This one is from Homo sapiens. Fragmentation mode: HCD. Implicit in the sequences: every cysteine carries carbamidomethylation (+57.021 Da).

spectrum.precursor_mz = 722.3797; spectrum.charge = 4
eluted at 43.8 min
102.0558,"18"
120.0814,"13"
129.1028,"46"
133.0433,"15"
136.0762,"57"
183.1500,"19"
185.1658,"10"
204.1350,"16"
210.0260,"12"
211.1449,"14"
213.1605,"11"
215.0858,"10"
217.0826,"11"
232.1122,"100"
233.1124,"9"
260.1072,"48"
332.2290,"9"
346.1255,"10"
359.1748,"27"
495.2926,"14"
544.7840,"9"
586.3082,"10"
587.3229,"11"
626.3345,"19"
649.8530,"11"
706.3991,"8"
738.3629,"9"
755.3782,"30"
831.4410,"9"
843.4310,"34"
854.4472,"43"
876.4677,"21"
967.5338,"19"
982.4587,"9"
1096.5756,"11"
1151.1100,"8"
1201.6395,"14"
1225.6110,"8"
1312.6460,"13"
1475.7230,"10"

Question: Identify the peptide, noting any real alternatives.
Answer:
1. CVVINPYKNLPIYSEEIVEMYKGK, probability 0.99

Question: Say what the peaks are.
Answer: 232.1122 [a_2]; 136.0762 [imm(Y)]; 260.1072 [b_2]; 129.1028 [y_1-H2O]; 854.4472 [y_7]; 843.4310 [y_14^2]; 755.3782 [y_6]; 359.1748 [b_3]; 876.4677 [y_22^3]; 183.1500 [internal LP-CO]; 967.5338 [y_8]; 626.3345 [y_5]; 102.0558 [imm(E)]; 204.1350 [y_2]; 133.0433 [a_1]; 1201.6395 [b_10]; 211.1449 [internal LP]; 495.2926 [y_4]; 1312.6460 [y_11]; 217.0826 [internal SE]; 649.8530 [b_11^2]; 213.1605 [internal VI]; 1096.5756 [y_9]; 185.1658 [internal VI-CO]; 586.3082 [b_5]; 346.1255 [internal SEE]; 1475.7230 [y_12]; 544.7840 [b_9^2]; 831.4410 [b_14^2]; 738.3629 [y_12^2]; 332.2290 [y_3]; 1151.1100 [y_19^2]; 1225.6110 [y_10]; 706.3991 [b_12^2]

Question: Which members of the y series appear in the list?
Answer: y2, y3, y4, y5, y6, y7, y8, y9, y10, y11, y12, y14, y19 and y22.